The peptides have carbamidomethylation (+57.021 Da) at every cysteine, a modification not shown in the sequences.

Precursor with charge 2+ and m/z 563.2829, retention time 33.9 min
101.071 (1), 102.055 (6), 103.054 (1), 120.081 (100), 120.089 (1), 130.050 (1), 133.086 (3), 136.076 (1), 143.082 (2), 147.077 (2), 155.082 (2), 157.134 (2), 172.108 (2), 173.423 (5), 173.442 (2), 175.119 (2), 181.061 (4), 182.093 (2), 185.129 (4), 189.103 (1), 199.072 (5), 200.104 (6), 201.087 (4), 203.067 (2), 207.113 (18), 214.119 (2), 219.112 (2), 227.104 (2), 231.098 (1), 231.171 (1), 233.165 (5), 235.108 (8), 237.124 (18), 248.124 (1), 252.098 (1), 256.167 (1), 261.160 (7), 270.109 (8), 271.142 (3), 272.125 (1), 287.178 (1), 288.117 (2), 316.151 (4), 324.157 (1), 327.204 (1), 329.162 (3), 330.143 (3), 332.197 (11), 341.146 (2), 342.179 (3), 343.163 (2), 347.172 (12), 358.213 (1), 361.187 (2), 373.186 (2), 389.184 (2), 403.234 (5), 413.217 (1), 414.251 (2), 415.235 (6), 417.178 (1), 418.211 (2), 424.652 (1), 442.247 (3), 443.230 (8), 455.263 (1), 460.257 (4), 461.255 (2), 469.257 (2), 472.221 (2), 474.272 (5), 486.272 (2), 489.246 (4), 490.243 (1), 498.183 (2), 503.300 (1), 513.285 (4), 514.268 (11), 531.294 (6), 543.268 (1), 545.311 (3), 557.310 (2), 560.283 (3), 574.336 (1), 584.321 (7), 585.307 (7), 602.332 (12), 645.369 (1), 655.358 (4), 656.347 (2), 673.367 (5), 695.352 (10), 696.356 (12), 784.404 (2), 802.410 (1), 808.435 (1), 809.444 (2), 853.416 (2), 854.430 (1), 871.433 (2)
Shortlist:
#1 QAFIAAAESFA [0.99]
Modifications: none; Theoretical neutral mass: 1124.5502 Da; Matched intensity: 71%; Bond coverage: 8 of 10; Peptide ends: one end was not made by the enzyme; Order not shown by the fragments: Q1-A2, F10-A11
Explained peaks:
101.071  a1
102.055  immonium E
120.081  immonium F
143.082  internal-AA
157.134  internal-IA-CO
172.108  a2
182.093  b2-H2O
185.129  internal-IA
200.104  b2
201.087  internal-AE
207.113  internal-SF-CO
214.119  internal-AAA
219.112  y2-H2O
233.165  internal-FI-CO
235.108  internal-SF
237.124  y2
256.167  internal-IAA
261.160  internal-FI
270.109  internal-AES-H2O
272.125  internal-AAE
288.117  internal-AES
324.157  y3
327.204  internal-IAAA
329.162  b3-H2O
330.143  b3-NH3
332.197  internal-AFI
343.163  internal-AAAE
347.172  b3
403.234  internal-AFIA
442.247  b4-H2O
443.230  b4-NH3
460.257  b4
503.300  a5
513.285  b5-H2O
514.268  b5-NH3
531.294  b5
574.336  a6
584.321  b6-H2O
585.307  b6-NH3
602.332  b6
645.369  a7
655.358  b7-H2O
656.347  b7-NH3
673.367  b7
784.404  b8-H2O
802.410  b8
871.433  b9-H2O

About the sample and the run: The sample derives from Arabidopsis thaliana. Protease: trypsin. Setup: Q Exactive, HCD.